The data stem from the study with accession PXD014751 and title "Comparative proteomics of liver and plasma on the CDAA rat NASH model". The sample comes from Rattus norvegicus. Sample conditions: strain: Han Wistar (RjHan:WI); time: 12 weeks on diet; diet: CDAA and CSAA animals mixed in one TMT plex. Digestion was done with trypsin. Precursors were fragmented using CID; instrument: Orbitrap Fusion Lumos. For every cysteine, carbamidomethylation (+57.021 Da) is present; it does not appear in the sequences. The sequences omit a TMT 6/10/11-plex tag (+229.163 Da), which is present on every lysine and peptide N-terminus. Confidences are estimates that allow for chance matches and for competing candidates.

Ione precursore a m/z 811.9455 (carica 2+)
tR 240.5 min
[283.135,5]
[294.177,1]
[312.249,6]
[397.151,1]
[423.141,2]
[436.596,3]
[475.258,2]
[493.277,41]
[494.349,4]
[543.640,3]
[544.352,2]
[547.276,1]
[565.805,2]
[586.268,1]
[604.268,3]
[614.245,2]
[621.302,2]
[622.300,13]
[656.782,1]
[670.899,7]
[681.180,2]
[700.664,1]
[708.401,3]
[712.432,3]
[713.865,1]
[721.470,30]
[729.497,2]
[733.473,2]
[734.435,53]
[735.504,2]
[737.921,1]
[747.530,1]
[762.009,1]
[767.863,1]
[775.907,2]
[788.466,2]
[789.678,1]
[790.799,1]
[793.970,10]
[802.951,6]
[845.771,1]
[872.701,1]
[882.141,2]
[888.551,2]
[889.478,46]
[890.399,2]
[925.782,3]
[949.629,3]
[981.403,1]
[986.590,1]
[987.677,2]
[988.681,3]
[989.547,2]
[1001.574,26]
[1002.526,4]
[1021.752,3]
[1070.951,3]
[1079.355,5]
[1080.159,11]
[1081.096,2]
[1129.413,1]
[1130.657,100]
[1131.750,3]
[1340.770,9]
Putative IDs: {"VYEIPGLEPITY": 0.45}
What each peak is:
y2	283.135
y4-18	475.258
y4	493.277
y5	622.300
b4	734.435
precursor-18(2+)	802.951
y8	889.478
b7	1001.574
y9	1002.526
b8	1130.657
b10	1340.770